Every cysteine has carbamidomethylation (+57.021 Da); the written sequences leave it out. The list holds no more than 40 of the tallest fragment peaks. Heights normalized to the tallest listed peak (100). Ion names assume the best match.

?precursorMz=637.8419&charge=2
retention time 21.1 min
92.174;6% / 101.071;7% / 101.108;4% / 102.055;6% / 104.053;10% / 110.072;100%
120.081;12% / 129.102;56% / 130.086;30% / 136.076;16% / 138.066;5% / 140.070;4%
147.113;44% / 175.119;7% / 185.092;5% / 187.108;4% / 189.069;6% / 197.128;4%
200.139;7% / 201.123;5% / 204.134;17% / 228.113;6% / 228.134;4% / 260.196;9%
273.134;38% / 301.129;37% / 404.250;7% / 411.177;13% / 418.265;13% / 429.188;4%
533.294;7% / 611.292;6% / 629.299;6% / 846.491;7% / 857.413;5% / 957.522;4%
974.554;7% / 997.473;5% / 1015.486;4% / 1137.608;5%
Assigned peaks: 101.071 -> imm Q; 101.108 -> imm K; 110.072 -> imm H; 129.102 -> y(1)-H2O; 130.086 -> y(1)-NH3; 136.076 -> imm Y; 147.113 -> y(1); 201.123 -> internal TV; 260.196 -> y(2); 273.134 -> a(2); 301.129 -> b(2); 411.177 -> b(3)-H2O; 418.265 -> y(4); 429.188 -> b(3); 533.294 -> y(5); 611.292 -> b(5)-H2O; 629.299 -> b(5); 846.491 -> y(8); 857.413 -> b(7); 957.522 -> y(9)-NH3; 974.554 -> y(9); 997.473 -> b(9)-H2O; 1015.486 -> b(9); 1137.608 -> y(10)
Call: HYQTVLDSAIK (99%)
Elemental formula: C57H91N15O18 | Monoisotopic mass: 1273.6667 Da | Share of listed intensity explained: 80% | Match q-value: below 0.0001 | Organism: Aliivibrio salmonicida

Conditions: Species of origin: Aliivibrio salmonicida LFI1238. Experimental condition: strain: LFI1238; medium: minimal medium with 1% beta-chitin as sole carbon source; time: mid-exponential phase. Digestion: trypsin. Fragmentation: HCD; instrument: Q Exactive.